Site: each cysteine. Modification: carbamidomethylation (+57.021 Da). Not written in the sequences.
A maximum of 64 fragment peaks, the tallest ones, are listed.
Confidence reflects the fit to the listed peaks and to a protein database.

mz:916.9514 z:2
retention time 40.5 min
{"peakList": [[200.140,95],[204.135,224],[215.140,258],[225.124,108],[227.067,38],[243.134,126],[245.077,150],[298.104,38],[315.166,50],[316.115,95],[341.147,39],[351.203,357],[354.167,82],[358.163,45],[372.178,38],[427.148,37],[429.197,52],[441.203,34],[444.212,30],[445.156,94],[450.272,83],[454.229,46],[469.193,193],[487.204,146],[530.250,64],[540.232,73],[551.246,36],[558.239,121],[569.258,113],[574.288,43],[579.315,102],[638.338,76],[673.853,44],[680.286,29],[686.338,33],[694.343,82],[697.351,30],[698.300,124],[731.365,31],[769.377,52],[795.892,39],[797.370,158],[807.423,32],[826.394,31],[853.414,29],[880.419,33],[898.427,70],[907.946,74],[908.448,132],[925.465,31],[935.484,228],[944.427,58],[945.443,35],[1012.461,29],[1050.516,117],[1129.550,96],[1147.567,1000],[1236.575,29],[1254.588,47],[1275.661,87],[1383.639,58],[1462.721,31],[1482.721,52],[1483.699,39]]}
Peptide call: EIEDAKPN[Deamidated]GALDEVFGK
Match confidence: 99%
Modifications: deamidation on N8
Formula: C80H125N19O30
Explained intensity: 85%
Cleavages seen: 13 of 16
Order not fixed by the main ion series: E1-I2, G9-A10, G16-K17
Assigned peaks:
200.140,internal AK
204.135,y2
215.140,a2
225.124,b2-H2O
227.067,internal ED-H2O
243.134,b2
245.077,internal ED
298.104,internal EDA-H2O
315.166,internal DAK
316.115,internal EDA
341.147,internal PN[Deamidated]GA
351.203,y3
354.167,b3-H2O
358.163,internal IED
372.178,b3
429.197,internal IEDA
441.203,b8-NH3++
444.212,internal EDAK
450.272,y4
454.229,internal PN[Deamidated]GAL
469.193,b4-H2O
487.204,b4
530.250,a5
540.232,b5-H2O
558.239,b5
569.258,internal PN[Deamidated]GALD
574.288,y11++
579.315,y5
638.338,y12++
673.853,y13++
686.338,b6
694.343,y6
731.365,y14++
795.892,y15++
807.423,y7
898.427,b8
907.946,prec-H2O++
908.448,prec-NH3++
935.484,y9
1050.516,y10
1129.550,y11-H2O
1147.567,y11
1236.575,b12-H2O
1254.588,b12
1275.661,y12
1383.639,b13

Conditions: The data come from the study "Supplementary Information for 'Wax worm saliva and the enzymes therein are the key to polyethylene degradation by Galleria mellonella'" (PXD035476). The specimen is from Galleria mellonella. The study asks whether wax worm (Galleria mellonella larva) saliva and its enzymes oxidize and depolymerize polyethylene. Saliva proteins were profiled by shotgun proteomics, and fractions from size exclusion and ion exchange chromatography were analysed to narrow down candidate oxidases. Sample conditions: material: saliva; time: larva; medium: beeswax. Enzyme: trypsin. Instrument for these spectra: Q Exactive HF.